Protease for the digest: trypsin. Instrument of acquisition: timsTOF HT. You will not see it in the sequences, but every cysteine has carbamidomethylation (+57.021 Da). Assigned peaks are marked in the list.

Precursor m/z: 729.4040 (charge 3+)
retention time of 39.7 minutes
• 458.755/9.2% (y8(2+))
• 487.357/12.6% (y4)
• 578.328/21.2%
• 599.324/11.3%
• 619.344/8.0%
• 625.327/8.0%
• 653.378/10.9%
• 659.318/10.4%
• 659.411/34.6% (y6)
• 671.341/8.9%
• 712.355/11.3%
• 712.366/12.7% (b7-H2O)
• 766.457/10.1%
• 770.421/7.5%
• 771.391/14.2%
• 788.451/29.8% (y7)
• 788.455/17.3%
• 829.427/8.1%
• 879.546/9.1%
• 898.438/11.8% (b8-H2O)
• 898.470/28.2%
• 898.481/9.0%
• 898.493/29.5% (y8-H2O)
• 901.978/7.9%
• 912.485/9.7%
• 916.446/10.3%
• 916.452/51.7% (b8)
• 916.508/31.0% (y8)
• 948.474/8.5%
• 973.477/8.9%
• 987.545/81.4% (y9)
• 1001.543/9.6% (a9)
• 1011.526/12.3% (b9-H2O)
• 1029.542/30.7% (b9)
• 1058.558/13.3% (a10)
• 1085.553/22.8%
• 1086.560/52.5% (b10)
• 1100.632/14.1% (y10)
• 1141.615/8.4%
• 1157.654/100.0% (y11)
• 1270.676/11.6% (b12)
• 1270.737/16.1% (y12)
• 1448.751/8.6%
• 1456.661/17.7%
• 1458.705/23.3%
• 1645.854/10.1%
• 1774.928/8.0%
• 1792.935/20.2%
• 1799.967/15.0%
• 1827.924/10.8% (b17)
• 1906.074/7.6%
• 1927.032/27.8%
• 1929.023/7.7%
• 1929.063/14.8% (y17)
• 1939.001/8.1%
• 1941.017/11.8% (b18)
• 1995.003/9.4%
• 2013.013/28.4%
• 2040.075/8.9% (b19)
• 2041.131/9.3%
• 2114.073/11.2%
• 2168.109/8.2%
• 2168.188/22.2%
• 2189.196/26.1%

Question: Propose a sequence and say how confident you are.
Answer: {"GSLKESQWIGLAQEGDKIVK": "99%"}

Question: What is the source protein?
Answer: Large ribosomal subunit assembly factor BipA (typA, A0A3M7TIZ1), residues 226 to 245.

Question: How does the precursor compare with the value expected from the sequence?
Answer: Calculated m/z: 729.3987; error: +7.3 ppm.

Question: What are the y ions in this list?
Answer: y4, y6, y7, y8, y9, y10, y11, y12 and y17.